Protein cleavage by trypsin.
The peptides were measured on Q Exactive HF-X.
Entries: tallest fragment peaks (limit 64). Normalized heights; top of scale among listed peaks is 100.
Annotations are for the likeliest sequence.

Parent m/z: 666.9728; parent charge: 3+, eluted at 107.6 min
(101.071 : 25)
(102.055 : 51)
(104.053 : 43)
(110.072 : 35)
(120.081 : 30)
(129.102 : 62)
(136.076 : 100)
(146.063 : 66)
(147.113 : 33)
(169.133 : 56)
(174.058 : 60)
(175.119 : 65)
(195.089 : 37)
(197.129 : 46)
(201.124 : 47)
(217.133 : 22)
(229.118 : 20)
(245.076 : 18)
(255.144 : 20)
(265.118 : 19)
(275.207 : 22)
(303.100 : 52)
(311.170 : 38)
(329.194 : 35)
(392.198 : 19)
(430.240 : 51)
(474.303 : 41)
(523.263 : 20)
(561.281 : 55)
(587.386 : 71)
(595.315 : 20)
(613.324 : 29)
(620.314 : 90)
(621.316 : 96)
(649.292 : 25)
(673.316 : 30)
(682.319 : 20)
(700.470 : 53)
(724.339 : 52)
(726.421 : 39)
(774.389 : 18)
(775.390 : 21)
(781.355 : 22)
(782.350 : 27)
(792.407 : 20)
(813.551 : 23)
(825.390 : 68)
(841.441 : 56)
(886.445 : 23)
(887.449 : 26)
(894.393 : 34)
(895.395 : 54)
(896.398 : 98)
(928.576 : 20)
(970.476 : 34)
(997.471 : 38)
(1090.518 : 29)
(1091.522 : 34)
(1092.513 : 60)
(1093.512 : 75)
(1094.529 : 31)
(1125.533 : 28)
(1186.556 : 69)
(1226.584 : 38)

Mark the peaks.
{"immonium Y": 136.08, "y7": 825.39, "a1": 146.06, "y1": 175.12, "b1": 174.06, "y5": 561.28, "y6": 724.34, "b2": 303.10, "y4": 430.24, "immonium E": 102.06, "immonium M": 104.05, "y9": 997.47, "y11": 1226.58, "y3": 329.19, "immonium H": 110.07, "y12-H2O^2": 673.32, "y10": 1125.53, "immonium Q": 101.07, "y12^2": 682.32, "y2-NH3": 255.14}

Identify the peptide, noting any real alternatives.
[Acetyl]-MEYLGHTQTATYMTGPR (secure)